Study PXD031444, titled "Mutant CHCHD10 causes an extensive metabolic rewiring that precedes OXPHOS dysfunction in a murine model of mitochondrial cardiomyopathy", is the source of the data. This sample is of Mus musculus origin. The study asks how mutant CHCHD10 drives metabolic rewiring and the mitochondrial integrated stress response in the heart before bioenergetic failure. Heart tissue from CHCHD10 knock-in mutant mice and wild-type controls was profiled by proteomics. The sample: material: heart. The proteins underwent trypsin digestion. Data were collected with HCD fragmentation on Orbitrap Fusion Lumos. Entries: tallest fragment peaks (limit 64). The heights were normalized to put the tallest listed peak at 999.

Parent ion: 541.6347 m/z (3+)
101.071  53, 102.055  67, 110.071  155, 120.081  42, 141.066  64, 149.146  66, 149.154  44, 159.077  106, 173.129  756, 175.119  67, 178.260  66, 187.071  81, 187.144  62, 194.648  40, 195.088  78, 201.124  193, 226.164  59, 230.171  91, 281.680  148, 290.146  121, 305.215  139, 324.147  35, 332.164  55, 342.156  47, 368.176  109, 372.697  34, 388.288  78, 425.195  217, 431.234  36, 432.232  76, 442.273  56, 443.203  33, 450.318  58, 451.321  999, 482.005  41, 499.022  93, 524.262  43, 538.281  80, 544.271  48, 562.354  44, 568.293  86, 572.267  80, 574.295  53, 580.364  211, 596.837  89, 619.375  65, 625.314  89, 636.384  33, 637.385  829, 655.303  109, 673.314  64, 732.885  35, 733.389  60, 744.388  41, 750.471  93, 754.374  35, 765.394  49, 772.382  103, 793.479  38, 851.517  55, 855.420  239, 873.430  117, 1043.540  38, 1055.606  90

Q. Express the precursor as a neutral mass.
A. Mass (neutral) 1621.882 Da, computed as (m/z − 1.00728) × 3.

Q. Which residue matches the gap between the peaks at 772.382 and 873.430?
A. Observed difference: 101.048. Matching residue: threonine (T). Residue mass: 101.048.

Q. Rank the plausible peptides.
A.
1. TVMVHGFTLGEK[+304.2071] 0.99

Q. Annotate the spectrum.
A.
* 102.06 = immonium E
* 110.07 = immonium H
* 120.08 = immonium F
* 159.08 = int GE-CO
* 173.13 = a2
* 187.07 = int GE
* 195.09 = int HG
* 201.12 = b2
* 226.16 = y1++
* 281.68 = y2-H2O++
* 305.22 = tag ion
* 332.16 = b3
* 342.16 = int HGF
* 368.18 = int MVH
* 425.20 = int MVHG
* 431.23 = b4
* 443.20 = int HGFT
* 451.32 = y1
* 562.35 = y2-H2O
* 568.29 = b5
* 580.36 = y2
* 596.84 = y8++
* 619.38 = y3-H2O
* 625.31 = b6
* 637.39 = y3
* 744.39 = a7
* 750.47 = y4
* 754.37 = b7-H2O
* 772.38 = b7
* 851.52 = y5
* 855.42 = b8-H2O
* 873.43 = b8
* 1043.54 = b10
* 1055.61 = y7

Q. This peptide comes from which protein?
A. Isoleucine--tRNA ligase, mitochondrial (Iars2, Q8BIJ6), residues 650 to 661.

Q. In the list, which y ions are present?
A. y1, y2, y3, y4, y5, y7 and y8.